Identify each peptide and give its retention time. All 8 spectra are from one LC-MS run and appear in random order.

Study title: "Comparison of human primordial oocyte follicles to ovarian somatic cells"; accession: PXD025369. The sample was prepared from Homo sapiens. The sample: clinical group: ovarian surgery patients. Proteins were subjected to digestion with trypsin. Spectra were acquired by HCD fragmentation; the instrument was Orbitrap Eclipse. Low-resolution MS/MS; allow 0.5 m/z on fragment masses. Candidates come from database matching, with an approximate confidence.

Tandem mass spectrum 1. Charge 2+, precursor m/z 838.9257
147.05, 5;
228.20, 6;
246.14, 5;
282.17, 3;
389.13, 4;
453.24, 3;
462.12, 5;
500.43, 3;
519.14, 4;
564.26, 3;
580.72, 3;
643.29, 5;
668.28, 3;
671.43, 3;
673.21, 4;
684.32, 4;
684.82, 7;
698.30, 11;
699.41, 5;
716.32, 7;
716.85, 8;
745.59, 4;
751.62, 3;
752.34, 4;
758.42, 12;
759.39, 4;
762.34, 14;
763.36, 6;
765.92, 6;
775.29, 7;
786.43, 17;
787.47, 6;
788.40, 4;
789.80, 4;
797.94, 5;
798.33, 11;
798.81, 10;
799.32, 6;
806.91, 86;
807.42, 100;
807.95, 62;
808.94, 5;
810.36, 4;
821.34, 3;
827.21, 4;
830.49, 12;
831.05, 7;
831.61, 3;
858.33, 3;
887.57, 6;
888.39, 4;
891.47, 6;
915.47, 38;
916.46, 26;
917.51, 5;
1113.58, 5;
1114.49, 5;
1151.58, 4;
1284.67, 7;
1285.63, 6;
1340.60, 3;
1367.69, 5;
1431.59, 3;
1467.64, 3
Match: ARAYGPGIEPTGNM(ox)VK (confident)
Assigned peaks: {"147.05": "y1+", "246.14": "y2+", "282.17": "b3-NH3+", "462.12": "b4+", "519.14": "b5+", "564.26": "y5+", "673.21": "b7+", "758.42": "a8+", "762.34": "y7+", "763.36": "y7+ isotope", "786.43": "b8+", "787.47": "b8+ isotope", "887.57": "a9+", "891.47": "y8+", "915.47": "b9+", "916.46": "b9+ isotope", "1113.58": "b11+", "1284.67": "b13+", "1285.63": "b13+ isotope", "1431.59": "b14+"}
Eluted at 27.7 min

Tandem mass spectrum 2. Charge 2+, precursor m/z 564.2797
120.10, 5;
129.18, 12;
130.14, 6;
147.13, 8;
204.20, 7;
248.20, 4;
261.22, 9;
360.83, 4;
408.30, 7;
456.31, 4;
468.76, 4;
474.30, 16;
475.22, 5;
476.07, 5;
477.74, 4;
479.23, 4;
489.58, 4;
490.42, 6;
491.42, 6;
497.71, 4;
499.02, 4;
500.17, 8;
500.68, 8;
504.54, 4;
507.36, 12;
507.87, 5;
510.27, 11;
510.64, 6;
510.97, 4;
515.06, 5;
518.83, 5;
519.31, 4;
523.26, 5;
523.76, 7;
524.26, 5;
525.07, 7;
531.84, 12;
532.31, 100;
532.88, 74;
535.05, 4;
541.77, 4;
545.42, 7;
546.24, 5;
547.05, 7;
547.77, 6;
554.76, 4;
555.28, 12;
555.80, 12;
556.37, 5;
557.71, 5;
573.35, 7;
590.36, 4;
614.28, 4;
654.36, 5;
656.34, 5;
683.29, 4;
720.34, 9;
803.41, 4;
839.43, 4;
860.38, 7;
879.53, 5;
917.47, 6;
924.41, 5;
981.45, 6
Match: RTTDVM(ox)FGGK (confident)
Assigned peaks: {"120.10": "immonium F", "129.18": "a1+ or y1-H2O+", "147.13": "y1+", "204.20": "y2+", "261.22": "y3+", "408.30": "y4+", "456.31": "b4-H2O+", "474.30": "b4+", "475.22": "b4+ isotope", "573.35": "b5+", "654.36": "y6+", "720.34": "b6+", "839.43": "a7+", "924.41": "b8+", "981.45": "b9+"}
Eluted at 15.9 min

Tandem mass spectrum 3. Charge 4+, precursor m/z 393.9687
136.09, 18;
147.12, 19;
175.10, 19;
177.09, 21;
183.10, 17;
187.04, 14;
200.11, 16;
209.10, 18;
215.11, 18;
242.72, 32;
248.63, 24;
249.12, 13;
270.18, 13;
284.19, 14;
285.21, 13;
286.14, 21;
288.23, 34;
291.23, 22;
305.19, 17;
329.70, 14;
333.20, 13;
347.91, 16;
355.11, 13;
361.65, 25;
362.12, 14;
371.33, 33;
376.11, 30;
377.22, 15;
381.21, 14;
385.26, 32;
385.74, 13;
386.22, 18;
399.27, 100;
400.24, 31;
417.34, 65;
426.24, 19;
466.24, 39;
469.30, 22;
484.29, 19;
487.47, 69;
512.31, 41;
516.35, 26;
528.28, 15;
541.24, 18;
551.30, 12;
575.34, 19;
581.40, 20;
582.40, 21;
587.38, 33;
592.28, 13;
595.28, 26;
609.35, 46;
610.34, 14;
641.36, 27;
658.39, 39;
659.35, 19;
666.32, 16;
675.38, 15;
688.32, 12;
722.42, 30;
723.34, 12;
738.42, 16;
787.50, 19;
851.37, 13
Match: IERLPLEGNTM(ox)RK (confident)
Assigned peaks: {"147.12": "y1+", "200.11": "b3++", "215.11": "a2+", "286.14": "y2-NH3+", "305.19": "b5++", "333.20": "y5++", "361.65": "y6++ or b6++", "371.33": "a3+", "381.21": "b3-H2O+", "399.27": "b3+", "400.24": "b3+ isotope", "417.34": "b7-H2O++ or y7-H2O++", "426.24": "y7++ or b7++", "484.29": "a4+", "487.47": "y12+++", "512.31": "b4+", "551.30": "y4+", "581.40": "a5+", "609.35": "b5+", "610.34": "b5+ isotope", "666.32": "y11++", "722.42": "b6+ or y6+", "851.37": "y7+"}
Eluted at 23.2 min

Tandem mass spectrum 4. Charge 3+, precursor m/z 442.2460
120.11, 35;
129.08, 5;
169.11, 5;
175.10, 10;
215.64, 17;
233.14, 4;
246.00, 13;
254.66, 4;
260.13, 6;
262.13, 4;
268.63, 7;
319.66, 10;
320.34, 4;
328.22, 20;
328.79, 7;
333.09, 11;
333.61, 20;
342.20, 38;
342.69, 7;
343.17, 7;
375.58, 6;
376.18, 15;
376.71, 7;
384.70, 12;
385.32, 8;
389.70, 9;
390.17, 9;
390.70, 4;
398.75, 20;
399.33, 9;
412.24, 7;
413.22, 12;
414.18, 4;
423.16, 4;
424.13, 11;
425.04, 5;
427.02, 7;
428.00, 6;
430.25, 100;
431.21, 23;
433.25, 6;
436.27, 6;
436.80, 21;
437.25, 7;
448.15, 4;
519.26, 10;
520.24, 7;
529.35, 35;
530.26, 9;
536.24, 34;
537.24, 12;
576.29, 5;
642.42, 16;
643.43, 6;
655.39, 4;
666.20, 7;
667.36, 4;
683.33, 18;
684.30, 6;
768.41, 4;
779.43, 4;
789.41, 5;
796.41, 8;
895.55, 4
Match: QNRHFIVPASR (confident)
Assigned peaks: {"120.11": "immonium F", "175.10": "y1+", "215.64": "y4++", "262.13": "y2+", "268.63": "b4++", "333.09": "y3+", "333.61": "b5-NH3++ or b5-H2O++", "342.20": "b5++", "389.70": "b6-H2O++", "398.75": "b6++", "412.24": "y4-H2O+", "413.22": "y4-NH3+", "414.18": "y4-NH3+ isotope", "430.25": "y4+", "431.21": "y4+ isotope", "448.15": "b7++", "519.26": "b4-NH3+", "529.35": "y5+", "530.26": "y5+ isotope", "536.24": "b4+", "537.24": "b4+ isotope", "642.42": "y6+", "643.43": "y6+ isotope", "683.33": "b5+", "684.30": "b5+ isotope", "779.43": "b6-NH3+", "789.41": "y7+", "796.41": "b6+", "895.55": "b7+"}
Eluted at 17.3 min

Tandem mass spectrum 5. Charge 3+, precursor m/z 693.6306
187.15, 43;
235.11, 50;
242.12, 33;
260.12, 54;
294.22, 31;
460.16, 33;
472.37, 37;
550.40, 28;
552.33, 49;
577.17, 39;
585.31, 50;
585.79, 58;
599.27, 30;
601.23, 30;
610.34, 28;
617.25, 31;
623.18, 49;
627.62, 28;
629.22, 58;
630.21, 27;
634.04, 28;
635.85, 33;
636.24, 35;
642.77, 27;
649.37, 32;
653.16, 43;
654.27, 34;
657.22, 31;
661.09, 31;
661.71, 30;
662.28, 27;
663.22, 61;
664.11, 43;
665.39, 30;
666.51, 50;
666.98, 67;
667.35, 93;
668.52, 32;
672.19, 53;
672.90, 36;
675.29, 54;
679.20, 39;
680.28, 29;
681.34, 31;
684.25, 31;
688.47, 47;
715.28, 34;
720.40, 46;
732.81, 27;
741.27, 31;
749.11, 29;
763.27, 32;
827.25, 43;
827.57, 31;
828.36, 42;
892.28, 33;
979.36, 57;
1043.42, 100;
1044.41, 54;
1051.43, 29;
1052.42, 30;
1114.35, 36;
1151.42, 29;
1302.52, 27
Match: SATLSSTESTASEM(ox)QEEM(ox)K (confident)
Assigned peaks: {"260.12": "b3+", "294.22": "y2+", "460.16": "b5+", "552.33": "y4+", "599.27": "y10-H2O++", "642.77": "y11-H2O++", "827.25": "y6+", "1043.42": "y8+", "1044.41": "y8+ isotope", "1114.35": "y9+", "1302.52": "y11+"}
Eluted at 26.0 min

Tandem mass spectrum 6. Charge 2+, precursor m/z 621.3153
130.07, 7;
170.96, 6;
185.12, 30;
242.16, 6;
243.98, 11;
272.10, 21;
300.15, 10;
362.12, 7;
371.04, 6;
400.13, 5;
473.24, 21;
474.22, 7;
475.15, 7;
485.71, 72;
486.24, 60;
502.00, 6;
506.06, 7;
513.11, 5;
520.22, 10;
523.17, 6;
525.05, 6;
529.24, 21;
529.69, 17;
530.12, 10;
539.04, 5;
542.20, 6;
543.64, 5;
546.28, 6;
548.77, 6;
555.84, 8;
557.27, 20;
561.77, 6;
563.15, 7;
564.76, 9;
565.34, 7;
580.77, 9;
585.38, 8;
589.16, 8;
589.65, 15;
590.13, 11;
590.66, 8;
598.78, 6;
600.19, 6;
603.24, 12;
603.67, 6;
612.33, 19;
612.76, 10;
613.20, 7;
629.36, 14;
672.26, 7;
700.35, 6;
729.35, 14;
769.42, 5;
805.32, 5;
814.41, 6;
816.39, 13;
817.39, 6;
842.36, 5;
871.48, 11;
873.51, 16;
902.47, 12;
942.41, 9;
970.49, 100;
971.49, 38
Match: (ac)-AASPGSGSANPRK (confident)
Assigned peaks: {"130.07": "y1-NH3+", "185.12": "b2+", "243.98": "a3+", "272.10": "b3+", "485.71": "y10++", "513.11": "b6+", "520.22": "y11-H2O++", "529.24": "y11++", "542.20": "a7+", "564.76": "y12++", "585.38": "y5+", "612.33": "parent-H2O++", "672.26": "y6+", "700.35": "a9+", "729.35": "y7+", "814.41": "a10+", "816.39": "y8+", "817.39": "y8+ isotope", "842.36": "b10+", "873.51": "y9+", "970.49": "y10+", "971.49": "y10+ isotope"}
Eluted at 12.4 min

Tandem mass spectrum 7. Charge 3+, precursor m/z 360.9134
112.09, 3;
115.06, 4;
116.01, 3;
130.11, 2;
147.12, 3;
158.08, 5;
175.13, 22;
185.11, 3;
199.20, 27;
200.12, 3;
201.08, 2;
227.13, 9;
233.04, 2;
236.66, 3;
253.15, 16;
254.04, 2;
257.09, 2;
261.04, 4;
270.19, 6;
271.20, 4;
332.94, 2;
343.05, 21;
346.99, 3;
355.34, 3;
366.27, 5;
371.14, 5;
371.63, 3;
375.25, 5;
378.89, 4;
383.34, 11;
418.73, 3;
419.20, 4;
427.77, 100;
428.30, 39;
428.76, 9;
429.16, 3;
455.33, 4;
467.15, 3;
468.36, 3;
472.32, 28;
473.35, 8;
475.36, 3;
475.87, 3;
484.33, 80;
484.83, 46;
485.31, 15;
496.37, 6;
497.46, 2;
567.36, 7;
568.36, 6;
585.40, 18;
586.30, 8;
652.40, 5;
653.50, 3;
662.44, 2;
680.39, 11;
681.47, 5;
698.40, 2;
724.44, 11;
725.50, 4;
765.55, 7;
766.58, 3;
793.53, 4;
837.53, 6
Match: LLLRLPSLR (confident)
Assigned peaks: {"158.08": "y1-NH3+", "175.13": "y1+", "199.20": "a2+", "227.13": "b2+", "236.66": "y4++", "270.19": "y2-H2O+", "375.25": "y3+", "427.77": "y7++", "472.32": "y4+", "473.35": "y4+ isotope", "484.33": "y8++", "496.37": "b4+", "497.46": "b4+ isotope", "585.40": "y5+", "586.30": "y5+ isotope", "724.44": "y6-NH3+", "725.50": "y6-NH3+ isotope", "793.53": "b7+"}
Eluted at 67.5 min

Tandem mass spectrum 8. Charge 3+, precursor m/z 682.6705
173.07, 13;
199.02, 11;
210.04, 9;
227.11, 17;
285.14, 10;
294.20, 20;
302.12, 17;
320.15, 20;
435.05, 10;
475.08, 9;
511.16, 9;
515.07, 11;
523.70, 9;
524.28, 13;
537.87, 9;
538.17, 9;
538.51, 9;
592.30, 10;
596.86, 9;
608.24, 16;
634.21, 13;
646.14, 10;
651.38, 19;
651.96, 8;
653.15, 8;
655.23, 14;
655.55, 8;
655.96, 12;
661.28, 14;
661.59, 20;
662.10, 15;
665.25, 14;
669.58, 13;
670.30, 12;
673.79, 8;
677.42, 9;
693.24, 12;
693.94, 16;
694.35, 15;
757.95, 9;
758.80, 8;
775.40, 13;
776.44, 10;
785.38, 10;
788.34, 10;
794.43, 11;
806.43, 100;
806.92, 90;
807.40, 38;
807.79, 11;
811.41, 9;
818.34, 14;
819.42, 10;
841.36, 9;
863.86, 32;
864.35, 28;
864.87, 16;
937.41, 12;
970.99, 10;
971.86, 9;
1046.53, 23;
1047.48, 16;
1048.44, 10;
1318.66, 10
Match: DGM(ox)DPEGLLRQPEAGGIFK (confident)
Assigned peaks: {"173.07": "b2+", "294.20": "y2+", "302.12": "b3-H2O+", "320.15": "b3+", "435.05": "b4+", "592.30": "y6+", "608.24": "y11++", "661.28": "b6+", "665.25": "y12++", "757.95": "y14++", "806.43": "y15++", "811.41": "b16-H2O++", "818.34": "y8+", "863.86": "y16++", "937.41": "y17++"}
Eluted at 75.4 min